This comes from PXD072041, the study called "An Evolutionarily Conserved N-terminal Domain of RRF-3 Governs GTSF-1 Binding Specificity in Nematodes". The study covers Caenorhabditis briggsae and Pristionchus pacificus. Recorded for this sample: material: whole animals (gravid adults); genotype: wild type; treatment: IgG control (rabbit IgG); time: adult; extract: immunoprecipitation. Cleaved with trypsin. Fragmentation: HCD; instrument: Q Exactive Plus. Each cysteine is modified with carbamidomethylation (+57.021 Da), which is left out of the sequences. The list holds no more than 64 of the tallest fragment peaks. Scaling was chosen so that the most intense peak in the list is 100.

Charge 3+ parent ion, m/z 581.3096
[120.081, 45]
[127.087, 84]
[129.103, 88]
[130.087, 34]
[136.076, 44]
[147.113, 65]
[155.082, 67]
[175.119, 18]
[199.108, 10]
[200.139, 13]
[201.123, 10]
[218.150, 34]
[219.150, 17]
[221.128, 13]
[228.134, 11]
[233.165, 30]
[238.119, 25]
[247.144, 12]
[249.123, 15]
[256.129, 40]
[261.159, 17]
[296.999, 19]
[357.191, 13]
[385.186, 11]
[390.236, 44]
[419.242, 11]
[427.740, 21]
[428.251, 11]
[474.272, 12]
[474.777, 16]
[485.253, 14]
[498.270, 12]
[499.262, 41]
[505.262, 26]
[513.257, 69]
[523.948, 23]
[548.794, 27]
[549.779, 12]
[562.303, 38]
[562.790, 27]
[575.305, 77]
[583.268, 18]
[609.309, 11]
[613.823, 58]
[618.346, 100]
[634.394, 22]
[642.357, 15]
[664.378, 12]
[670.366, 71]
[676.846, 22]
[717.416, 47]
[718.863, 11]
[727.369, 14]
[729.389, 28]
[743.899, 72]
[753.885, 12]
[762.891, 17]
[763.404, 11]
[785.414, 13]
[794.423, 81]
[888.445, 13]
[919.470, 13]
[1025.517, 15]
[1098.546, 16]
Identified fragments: {"immonium F": 120.08, "a2": 127.09, "y1-18": 129.10, "y1-17": 130.09, "y1": 147.11, "b2": 155.08, "internal-PT": 199.11, "y2-18": 200.14, "y2-17": 201.12, "y2": 218.15, "internal-TF-28": 221.13, "a3": 228.13, "internal-FL-28": 233.17, "b3-18": 238.12, "internal-TF": 249.12, "b3": 256.13, "internal-FL": 261.16, "b4-18": 385.19, "y4": 390.24, "y8^2": 427.74, "y9^2": 485.25, "b5-18": 498.27, "y5": 505.26, "b9^2": 513.26, "y10^2": 549.78, "y15^3": 562.30, "b10^2": 562.79, "p-18^3": 575.31, "y11^2": 613.82, "y6": 618.35, "y12^2": 670.37, "b12^2": 676.85, "y7": 717.42, "b13-17^2": 718.86, "b13^2": 727.37, "y13^2": 743.90, "b14-18^2": 753.89, "b14^2": 762.89, "y14-18^2": 785.41, "y14^2": 794.42, "b8": 888.45, "y10": 1098.55}
Top candidate: GPTFLKEDHVLDTAAK - firm, 99%
Calculated monoisotopic mass: 1740.9046 Da
Share of listed intensity explained: 78%
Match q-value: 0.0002